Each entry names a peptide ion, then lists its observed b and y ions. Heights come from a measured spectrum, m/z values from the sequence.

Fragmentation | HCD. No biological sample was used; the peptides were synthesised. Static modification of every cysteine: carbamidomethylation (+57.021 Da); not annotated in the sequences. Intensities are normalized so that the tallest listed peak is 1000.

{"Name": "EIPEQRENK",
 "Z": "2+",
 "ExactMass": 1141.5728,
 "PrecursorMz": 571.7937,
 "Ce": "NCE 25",
 "peakList": [[147.113, 66, "y1"], [243.134, 38, "b2"], [261.156, 32, "y2"], [441.719, 16, "b7(2+)"], [450.730, 1000, "y7(2+)"], [507.272, 83, "y8(2+)"], [882.432, 26, "b7"], [900.453, 240, "y7"], [996.474, 17, "b8"]]}

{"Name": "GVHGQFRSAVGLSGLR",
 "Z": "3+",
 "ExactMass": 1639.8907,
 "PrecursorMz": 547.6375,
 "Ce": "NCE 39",
 "peakList": [[157.097, 121, "b2"], [175.119, 572, "y1"], [294.156, 41, "b3"], [432.257, 111, "y4"], [545.341, 102, "y5"], [581.838, 43, "y11(2+)"], [602.362, 215, "y6"], [645.867, 149, "y12(2+)"], [674.378, 1000, "y13(2+)"], [701.430, 53, "y7"], [742.908, 199, "y14(2+)"], [782.406, 44, "b7"], [859.500, 111, "y9"]]}

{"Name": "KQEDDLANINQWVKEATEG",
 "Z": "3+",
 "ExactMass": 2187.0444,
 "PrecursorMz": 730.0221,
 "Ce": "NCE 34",
 "peakList": [[205.082, 183, "y2"], [257.161, 98, "b2"], [306.130, 185, "y3"], [365.174, 47, "b6(2+)"], [386.203, 130, "b3"], [400.693, 89, "b7(2+)"], [457.714, 66, "b8(2+)"], [501.230, 147, "b4"], [506.209, 39, "y5"], [514.256, 120, "b9(2+)"], [571.278, 60, "b10(2+)"], [616.257, 463, "b5"], [634.304, 599, "y6"], [635.307, 363, "b11(2+)"], [728.347, 84, "b12(2+)"], [729.341, 655, "b6"], [730.362, 254, "y13(2+)"], [733.373, 430, "y7"], [777.881, 32, "b13(2+)"], [800.378, 703, "b7"], [844.418, 83, "y15(2+)"], [906.450, 78, "b15(2+)"], [914.421, 1000, "b8"], [919.452, 217, "y8"], [941.968, 49, "b16(2+)"], [1027.505, 238, "b9"], [1030.482, 76, "y18(2+)"], [1047.510, 40, "y9"], [1141.548, 124, "b10"], [1161.553, 95, "y10"], [1269.607, 101, "b11"]]}

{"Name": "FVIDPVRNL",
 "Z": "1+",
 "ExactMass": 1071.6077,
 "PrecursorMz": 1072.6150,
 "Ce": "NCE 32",
 "peakList": [[247.144, 17, "b2"], [402.246, 14, "y3"], [475.255, 11, "b4"], [572.308, 5, "b5"], [598.367, 1000, "y5"], [671.376, 7, "b6"], [713.394, 12, "y6"], [827.477, 35, "b7"], [941.520, 18, "b8"]]}

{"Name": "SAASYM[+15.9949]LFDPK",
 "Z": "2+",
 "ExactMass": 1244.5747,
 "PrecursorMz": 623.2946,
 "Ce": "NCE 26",
 "peakList": [[147.113, 53, "y1"], [159.076, 488, "b2"], [230.114, 243, "b3"], [244.166, 1000, "y2"], [317.146, 93, "b4"], [359.193, 203, "y3"], [465.225, 84, "y7(2+)"], [480.209, 17, "b5"], [506.261, 119, "y4"], [508.742, 53, "y8(2+)"], [544.260, 160, "y9(2+)"], [579.779, 17, "y10(2+)"], [619.345, 144, "y5"], [627.244, 42, "b6"], [740.328, 46, "b7"], [766.380, 203, "y6"], [887.397, 30, "b8"], [929.444, 237, "y7"], [1002.424, 87, "b9"], [1016.476, 369, "y8"], [1087.513, 256, "y9"], [1158.550, 4, "y10"]]}

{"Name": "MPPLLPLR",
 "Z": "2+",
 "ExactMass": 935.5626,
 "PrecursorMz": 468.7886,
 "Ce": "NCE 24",
 "peakList": [[175.119, 9, "y1"], [229.101, 239, "b2"], [249.674, 1, "y4(2+)"], [288.203, 1, "y2"], [306.216, 1, "y5(2+)"], [326.153, 33, "b3"], [354.742, 299, "y6(2+)"], [385.256, 68, "y3"], [403.268, 1000, "y7(2+)"], [439.237, 15, "b4"], [498.340, 70, "y4"], [552.321, 18, "b5"], [611.424, 44, "y5"], [649.374, 1, "b6"], [708.477, 922, "y6"], [762.458, 1, "b7"], [805.529, 118, "y7"]]}

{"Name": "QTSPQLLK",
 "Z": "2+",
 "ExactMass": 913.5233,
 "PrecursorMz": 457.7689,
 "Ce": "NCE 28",
 "peakList": [[147.113, 550, "y1"], [230.114, 157, "b2"], [260.197, 406, "y2"], [299.700, 863, "y5(2+)"], [317.146, 16, "b3"], [343.216, 331, "y6(2+)"], [373.281, 297, "y3"], [393.740, 9, "y7(2+)"], [414.198, 90, "b4"], [501.340, 168, "y4"], [542.257, 12, "b5"], [598.392, 1000, "y5"], [655.341, 12, "b6"], [685.424, 719, "y6"], [786.472, 189, "y7"]]}